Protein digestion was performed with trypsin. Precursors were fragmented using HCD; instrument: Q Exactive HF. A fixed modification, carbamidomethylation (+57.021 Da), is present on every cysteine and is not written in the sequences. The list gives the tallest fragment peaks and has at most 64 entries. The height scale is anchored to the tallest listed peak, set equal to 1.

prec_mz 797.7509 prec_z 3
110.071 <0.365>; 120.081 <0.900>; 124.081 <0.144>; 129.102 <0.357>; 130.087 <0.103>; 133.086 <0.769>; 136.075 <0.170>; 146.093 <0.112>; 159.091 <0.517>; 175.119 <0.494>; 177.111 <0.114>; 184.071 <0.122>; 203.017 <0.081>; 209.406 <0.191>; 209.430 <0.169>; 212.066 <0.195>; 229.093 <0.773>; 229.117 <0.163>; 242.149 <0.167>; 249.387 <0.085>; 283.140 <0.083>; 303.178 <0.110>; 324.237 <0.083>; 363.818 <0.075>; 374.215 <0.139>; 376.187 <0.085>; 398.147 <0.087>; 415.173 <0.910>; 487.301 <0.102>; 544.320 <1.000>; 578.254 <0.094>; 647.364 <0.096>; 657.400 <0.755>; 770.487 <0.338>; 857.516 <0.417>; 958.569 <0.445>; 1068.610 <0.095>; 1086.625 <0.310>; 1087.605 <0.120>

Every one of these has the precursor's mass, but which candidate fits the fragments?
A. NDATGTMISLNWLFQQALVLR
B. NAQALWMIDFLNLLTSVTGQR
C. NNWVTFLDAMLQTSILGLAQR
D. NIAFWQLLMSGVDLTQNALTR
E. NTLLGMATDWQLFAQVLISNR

C, i.e. NNWVTFLDAMLQTSILGLAQR. How many b and y ions does each candidate match? 1 for A, 2 for B, 12 for C, 1 for D and 2 for E.

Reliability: firm, 99%
Fragment matches: 120.081 imm(F), 159.091 imm(W), 175.119 y1, 212.066 b2-NH3, 229.093 b2, 229.117 internal-LD, 242.149 internal-LQ, 303.178 y2, 374.215 y3, 376.187 internal-FLD, 398.147 b3-NH3, 415.173 b3, 487.301 y4, 544.320 y5, 657.400 y6, 770.487 y7, 857.516 y8, 958.569 y9, 1068.610 y10-H2O, 1086.625 y10